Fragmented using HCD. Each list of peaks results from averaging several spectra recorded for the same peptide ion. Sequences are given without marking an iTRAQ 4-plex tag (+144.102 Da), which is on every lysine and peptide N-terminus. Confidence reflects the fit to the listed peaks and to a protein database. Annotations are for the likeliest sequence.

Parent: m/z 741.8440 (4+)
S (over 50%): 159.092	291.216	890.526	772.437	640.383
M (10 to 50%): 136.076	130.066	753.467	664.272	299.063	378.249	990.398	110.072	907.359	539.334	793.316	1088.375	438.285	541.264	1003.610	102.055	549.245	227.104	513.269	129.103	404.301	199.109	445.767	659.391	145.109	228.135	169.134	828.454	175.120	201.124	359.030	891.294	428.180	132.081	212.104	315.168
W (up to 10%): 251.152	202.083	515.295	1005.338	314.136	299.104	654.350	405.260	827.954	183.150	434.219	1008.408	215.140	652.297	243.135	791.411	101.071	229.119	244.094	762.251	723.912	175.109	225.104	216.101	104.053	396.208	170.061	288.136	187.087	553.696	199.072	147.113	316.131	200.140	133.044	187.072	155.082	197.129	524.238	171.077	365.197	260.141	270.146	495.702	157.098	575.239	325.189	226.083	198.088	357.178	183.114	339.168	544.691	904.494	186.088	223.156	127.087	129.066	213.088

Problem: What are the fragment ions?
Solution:
| m/z | ion |
|---|---|
| 291.216 | y1 |
| 438.285 | y2 |
| 539.334 | y3 |
| 640.383 | y4 |
| 753.467 | y5 |
| 890.526 | y6 |
| 445.767 | y6^2+ |
| 1003.610 | y7 |
| 659.391 | y10^2+ |
| 723.912 | y11^2+ |
| 772.437 | y12^2+ |
| 515.295 | y12^3+ |
| 365.197 | b2 |
| 762.251 | b5 |
| 891.294 | b6 |
| 1005.338 | b7 |
| 827.954 | y13-H2O^2+ |
| 828.454 | y13-NH3^2+ |
| 434.219 | b3-H3PO4 |
| 549.245 | b4-H3PO4 |
| 664.272 | b5-H3PO4 |
| 793.316 | b6-H3PO4 |
| 907.359 | b7-H3PO4 |
| 1008.408 | b8-H3PO4 |
| 1088.375 | b8-H2O |
| 197.129 | LT-H2O internal |
| 198.088 | NT-H2O internal |
| 199.109 | EP-CO internal |
| 200.140 | NL-CO internal |
| 202.083 | SN internal |
| 215.140 | LT internal |
| 216.101 | NT internal |
| 223.156 | IH-CO internal |
| 226.083 | EN-H2O internal |
| 227.104 | EP internal |
| 228.135 | NL internal |
| 244.094 | EN internal |
| 251.152 | IH internal |
| 260.141 | TW-CO internal |
| 288.136 | TW internal |
| 314.136 | PES internal |
| 315.168 | SNL internal |
| 316.131 | WE internal |
| 428.180 | PESN internal |
| 541.264 | PESNL internal |
| 654.350 | PESNLI internal |
| 102.055 | imm(E) |
| 110.072 | imm(H) |
| 136.076 | imm(Y) |
| 159.092 | imm(W) |
| 145.109 | tag ion |

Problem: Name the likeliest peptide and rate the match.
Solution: GYS[Phospho]DDENTWEPESNLIHLTTFK, almost certain, 99%

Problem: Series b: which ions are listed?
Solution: b2, b5, b6 and b7.

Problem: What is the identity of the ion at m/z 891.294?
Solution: m/z 891.294, ion b6, the first 6 residues (GYSDDE), charge 1+.

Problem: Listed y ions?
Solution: y1, y2, y3, y4, y5, y6, y7, y10, y11 and y12.